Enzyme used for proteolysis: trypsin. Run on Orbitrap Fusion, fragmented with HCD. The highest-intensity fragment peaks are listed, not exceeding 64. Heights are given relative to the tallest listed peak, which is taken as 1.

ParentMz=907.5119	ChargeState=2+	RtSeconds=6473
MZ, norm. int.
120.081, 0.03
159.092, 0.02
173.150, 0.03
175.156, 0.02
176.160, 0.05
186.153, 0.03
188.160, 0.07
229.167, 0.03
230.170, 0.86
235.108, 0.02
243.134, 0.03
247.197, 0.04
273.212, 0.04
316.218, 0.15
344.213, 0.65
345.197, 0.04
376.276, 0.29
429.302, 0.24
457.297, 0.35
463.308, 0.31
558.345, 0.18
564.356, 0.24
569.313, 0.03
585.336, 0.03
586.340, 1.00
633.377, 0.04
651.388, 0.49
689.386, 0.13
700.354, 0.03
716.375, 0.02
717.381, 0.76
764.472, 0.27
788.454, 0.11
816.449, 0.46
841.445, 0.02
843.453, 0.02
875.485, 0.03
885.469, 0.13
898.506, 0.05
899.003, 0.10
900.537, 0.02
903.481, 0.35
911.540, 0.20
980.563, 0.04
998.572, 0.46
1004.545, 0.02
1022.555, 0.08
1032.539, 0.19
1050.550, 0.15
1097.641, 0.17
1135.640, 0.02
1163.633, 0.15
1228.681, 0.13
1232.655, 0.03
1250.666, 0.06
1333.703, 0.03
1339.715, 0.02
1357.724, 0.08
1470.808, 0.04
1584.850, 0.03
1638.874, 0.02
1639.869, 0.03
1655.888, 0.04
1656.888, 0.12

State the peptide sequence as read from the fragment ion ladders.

The 2+ precursor ion, m/z 907.5119, has neutral mass 1813.009 Da.

Reading the y ions from the C-terminus, with water plus a proton (19.018) as the start:
y1 376.276: +357.258 = K(+229.16)
y2 463.308: +87.032 = S
y3 564.356: +101.048 = T
y4 651.388: +87.032 = S
y5 764.472: +113.084 = L/I
y6 911.540: +147.068 = F
y7 998.572: +87.032 = S
y8 1097.641: +99.069 = V
y9 1228.681: +131.040 = M
y10 1357.724: +129.043 = E
y11 1470.808: +113.084 = L/I
Going from the last y ion to the whole peptide (MH+): 343.21 = N with the terminal +229.16

The b ions, taken from the N-terminus, build up from a proton (1.007):
b1 344.213: +343.206 = N with the terminal +229.16
b2 457.297: +113.084 = L/I
b3 586.340: +129.043 = E
b4 717.381: +131.041 = M
b5 816.449: +99.068 = V
b6 903.481: +87.032 = S
b7 1050.550: +147.069 = F
b8 1163.633: +113.083 = L/I
b9 1250.666: +87.033 = S
Difference between MH+ less water and the last b ion: 545.34 = an unassigned stretch

Peptide match [TMT6plex]-NLEMVSFLSTSK[TMT6plex]; calc. mass 1813.006 Da. The masses do not tell L from I, so that choice is not read from the ladders.

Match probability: 99%
Ions assigned: 120.081 [F immonium], 230.170 [tag ion], 235.108 [internal SF], 243.134 [internal LE], 316.218 [a1], 344.213 [b1], 376.276 [y1], 429.302 [a2], 457.297 [b2], 463.308 [y2], 558.345 [a3], 564.356 [y3], 569.313 [b3-NH3], 586.340 [b3], 633.377 [y4-H2O], 651.388 [y4], 689.386 [a4], 700.354 [b4-NH3], 717.381 [b4], 764.472 [y5], 788.454 [a5], 816.449 [b5], 875.485 [a6], 885.469 [b6-H2O], 898.506 [prec-H2O²⁺], 899.003 [prec-NH3²⁺], 903.481 [b6], 911.540 [y6], 980.563 [y7-H2O], 998.572 [y7], 1022.555 [a7], 1032.539 [b7-H2O], 1050.550 [b7], 1097.641 [y8], 1135.640 [a8], 1163.633 [b8], 1228.681 [y9], 1232.655 [b9-H2O], 1250.666 [b9], 1333.703 [b10-H2O], 1339.715 [y10-H2O], 1357.724 [y10], 1470.808 [y11]